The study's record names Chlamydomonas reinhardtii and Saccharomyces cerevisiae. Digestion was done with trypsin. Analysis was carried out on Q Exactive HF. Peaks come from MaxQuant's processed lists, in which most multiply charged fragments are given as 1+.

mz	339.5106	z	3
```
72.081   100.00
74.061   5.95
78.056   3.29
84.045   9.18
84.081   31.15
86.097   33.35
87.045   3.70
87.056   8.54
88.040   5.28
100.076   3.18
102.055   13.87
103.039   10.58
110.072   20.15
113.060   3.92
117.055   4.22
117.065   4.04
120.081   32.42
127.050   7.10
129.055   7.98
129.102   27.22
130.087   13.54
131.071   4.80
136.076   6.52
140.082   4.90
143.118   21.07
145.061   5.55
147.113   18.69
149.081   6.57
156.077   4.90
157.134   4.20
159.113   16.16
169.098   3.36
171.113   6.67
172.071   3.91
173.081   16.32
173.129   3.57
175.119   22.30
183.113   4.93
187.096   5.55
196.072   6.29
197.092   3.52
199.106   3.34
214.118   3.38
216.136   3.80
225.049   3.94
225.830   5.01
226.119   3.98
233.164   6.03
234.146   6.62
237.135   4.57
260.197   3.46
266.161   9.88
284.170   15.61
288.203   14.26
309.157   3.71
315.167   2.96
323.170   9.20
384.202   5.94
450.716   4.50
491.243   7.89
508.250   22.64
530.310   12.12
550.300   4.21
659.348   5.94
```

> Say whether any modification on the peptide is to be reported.
No modification to report.

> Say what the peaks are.
147.113 -> y1, 74.061 -> y1++, 284.170 -> y2, 530.310 -> y4, 659.348 -> y5, 214.118 -> b2, 129.102 -> y1-H2O, 130.087 -> y1-NH3, 266.161 -> y2-H2O, 450.716 -> y8-NH3++, 197.092 -> b2-NH3, 384.202 -> int FVH, 72.081 -> immonium V, 84.045 -> immonium E-H2O, 84.081 -> immonium K-NH3, 87.056 -> immonium N, 102.055 -> immonium E, 110.072 -> immonium H, 120.081 -> immonium F

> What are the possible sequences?
VNGSEFVHK
Match confidence: 0.99

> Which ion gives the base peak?
m/z 72.081, ion immonium V, the immonium ion of valine.

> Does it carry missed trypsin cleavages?
No missed sites.